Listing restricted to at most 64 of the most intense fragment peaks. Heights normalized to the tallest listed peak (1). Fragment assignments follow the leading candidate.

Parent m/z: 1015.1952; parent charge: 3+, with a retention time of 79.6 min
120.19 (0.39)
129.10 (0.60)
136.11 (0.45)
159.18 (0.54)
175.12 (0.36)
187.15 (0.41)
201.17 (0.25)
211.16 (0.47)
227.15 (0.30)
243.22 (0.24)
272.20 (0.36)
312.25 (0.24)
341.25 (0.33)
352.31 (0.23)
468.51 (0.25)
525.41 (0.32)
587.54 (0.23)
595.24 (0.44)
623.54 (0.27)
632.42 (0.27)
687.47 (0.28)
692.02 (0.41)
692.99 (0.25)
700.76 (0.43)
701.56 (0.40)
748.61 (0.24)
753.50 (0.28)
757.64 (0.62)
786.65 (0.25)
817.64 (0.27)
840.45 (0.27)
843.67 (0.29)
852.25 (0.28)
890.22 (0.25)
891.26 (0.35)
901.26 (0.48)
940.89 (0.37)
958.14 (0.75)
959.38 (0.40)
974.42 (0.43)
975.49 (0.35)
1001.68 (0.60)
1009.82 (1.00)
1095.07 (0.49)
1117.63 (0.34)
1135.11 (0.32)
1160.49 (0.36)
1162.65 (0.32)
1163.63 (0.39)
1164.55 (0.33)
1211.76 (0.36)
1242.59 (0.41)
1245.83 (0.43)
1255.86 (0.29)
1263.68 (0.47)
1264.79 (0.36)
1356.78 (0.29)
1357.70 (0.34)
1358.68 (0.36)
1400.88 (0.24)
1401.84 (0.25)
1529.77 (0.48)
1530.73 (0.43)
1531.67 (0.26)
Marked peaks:
y1+: 175.12
b9++: 525.41
b11-H2O++: 623.54
b11++: 632.42
b13-H2O++ or y6+: 748.61
b13++: 757.64
b15++: 843.67
y16++: 890.22
b16++: 901.26
y17++: 940.89
b17++: 958.14
b10+: 1162.65
y22++: 1211.76
y11+: 1242.59
b11+: 1263.68
b11+ M+1: 1264.79
y12+: 1357.70
b12+: 1400.88
b12+ M+1: 1401.84
y14+: 1529.77
y14+ M+1: 1530.73
Best candidate: HLDRVDSILLTHIGDDNLPGINSMLQR picked at isotope +1 (doubtful, 35%)

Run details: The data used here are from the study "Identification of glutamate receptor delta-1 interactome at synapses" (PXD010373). The sample material stems from Mus musculus. Conditions of this sample: strain: Swiss; material: brain synaptic membrane fraction; time: postnatal day 15; extract: immunoprecipitation, on-bead tryptic digest. Digestion enzyme: trypsin. Acquisition: HCD on Orbitrap Fusion Lumos. The fragment scans are low resolution (about ±0.5 m/z).